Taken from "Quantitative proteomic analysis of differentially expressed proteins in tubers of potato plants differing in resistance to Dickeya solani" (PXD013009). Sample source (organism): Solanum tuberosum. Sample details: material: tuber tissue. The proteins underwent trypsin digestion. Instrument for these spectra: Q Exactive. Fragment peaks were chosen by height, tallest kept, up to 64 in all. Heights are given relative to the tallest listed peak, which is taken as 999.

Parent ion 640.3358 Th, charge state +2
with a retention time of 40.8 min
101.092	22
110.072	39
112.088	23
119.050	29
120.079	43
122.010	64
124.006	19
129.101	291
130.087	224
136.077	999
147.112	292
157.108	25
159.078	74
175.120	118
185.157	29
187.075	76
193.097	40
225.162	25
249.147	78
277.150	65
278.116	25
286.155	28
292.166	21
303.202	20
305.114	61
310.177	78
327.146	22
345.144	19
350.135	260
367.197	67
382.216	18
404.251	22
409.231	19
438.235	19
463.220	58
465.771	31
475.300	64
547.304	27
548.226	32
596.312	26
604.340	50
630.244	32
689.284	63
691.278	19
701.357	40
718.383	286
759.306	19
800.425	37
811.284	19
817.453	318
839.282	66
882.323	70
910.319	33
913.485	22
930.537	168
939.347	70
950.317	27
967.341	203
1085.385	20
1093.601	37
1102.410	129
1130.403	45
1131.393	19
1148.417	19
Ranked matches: {"DAYLVNEATKR": 0.99}
Calculated monoisotopic mass: 1278.6568 Da | Share of listed intensity explained: 50% | Bond coverage: 7 of 10 | Precursor neutral mass: 1278.657 Da
Ions assigned:
101.092	22 <?>
110.072	39 <?>
112.088	23 <Imm-R-NH3>
119.050	29 <?>
120.079	43 <?>
122.010	64 <?>
124.006	19 <?>
129.101	291 <?>
130.087	224 <?>
136.077	999 <Imm-Y>
147.112	292 <?>
157.108	25 <y1-H2O+>
159.078	74 <a2+>
175.120	118 <y1+>
185.157	29 <?>
187.075	76 <?>
193.097	40 <?>
225.162	25 <?>
249.147	78 <?>
277.150	65 <?>
278.116	25 <?>
286.155	28 <?>
292.166	21 <?>
303.202	20 <?>
305.114	61 <?>
310.177	78 <?>
327.146	22 <?>
345.144	19 <?>
350.135	260 <b3+>
367.197	67 <?>
382.216	18 <?>
404.251	22 <?>
409.231	19 <y7++>
438.235	19 <?>
463.220	58 <b4+>
465.771	31 <y8++>
475.300	64 <y4+>
547.304	27 <y9++>
548.226	32 <?>
596.312	26 <?>
604.340	50 <y5+>
630.244	32 <?>
689.284	63 <?>
691.278	19 <?>
701.357	40 <y6-NH3+>
718.383	286 <y6+>
759.306	19 <?>
800.425	37 <y7-NH3+>
811.284	19 <?>
817.453	318 <y7+>
839.282	66 <?>
882.323	70 <?>
910.319	33 <?>
913.485	22 <?>
930.537	168 <y8+>
939.347	70 <?>
950.317	27 <?>
967.341	203 <?>
1085.385	20 <?>
1093.601	37 <y9+>
1102.410	129 <?>
1130.403	45 <?>
1131.393	19 <?>
1148.417	19 <?>